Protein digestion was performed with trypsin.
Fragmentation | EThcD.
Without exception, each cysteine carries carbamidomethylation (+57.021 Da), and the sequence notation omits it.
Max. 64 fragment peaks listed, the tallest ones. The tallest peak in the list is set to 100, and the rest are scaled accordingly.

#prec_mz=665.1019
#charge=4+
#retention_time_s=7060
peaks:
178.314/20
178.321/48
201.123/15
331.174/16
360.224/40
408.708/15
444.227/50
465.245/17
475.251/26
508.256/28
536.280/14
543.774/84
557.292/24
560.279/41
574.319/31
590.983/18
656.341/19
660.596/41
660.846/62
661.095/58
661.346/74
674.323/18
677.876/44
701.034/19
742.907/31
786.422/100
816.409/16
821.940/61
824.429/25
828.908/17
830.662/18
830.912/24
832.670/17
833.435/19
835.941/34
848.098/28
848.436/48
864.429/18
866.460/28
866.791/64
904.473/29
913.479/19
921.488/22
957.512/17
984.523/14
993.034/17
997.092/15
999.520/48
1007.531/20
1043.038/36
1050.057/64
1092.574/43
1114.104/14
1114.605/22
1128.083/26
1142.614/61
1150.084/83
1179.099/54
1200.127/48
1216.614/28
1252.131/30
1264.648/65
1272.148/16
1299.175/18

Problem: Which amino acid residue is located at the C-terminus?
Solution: It is lysine (K).

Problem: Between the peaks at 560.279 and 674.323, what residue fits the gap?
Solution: Observed 114.044, residue mass 114.043, matched to asparagine (N).

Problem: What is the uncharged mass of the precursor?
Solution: Subtract 1.00728 from the m/z and multiply the result by 4: 2656.378 Da.

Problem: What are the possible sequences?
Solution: VSVGDVSTAAQASNAVLAAAIANKGDEK
Conf.: 0.99

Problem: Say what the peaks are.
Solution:
786.422	y16²⁺
1150.084	z24²⁺
661.346	c7
1264.648	c27²⁺
660.846	prec-NH3⁴⁺
1142.614	c25²⁺
821.940	y17²⁺
661.095	prec-NH3⁴⁺+i
848.436	z27³⁺+i
999.520	z21²⁺
1200.127	c26²⁺
677.876	z14²⁺
1092.574	z23²⁺
560.279	z5
660.596	prec-H2O⁴⁺
360.224	c4
1043.038	z22²⁺
574.319	c6
742.907	y15²⁺
904.473	c10
848.098	z27³⁺
475.251	c5
824.429	y26³⁺
557.292	b6
1114.605	c24²⁺+i
921.488	y19²⁺
1007.531	y21²⁺
701.034	y22³⁺
913.479	z19²⁺
833.435	c9
674.323	z6
590.983	y18³⁺
465.245	z9²⁺
816.409	b9
536.280	z11²⁺
1114.104	c24²⁺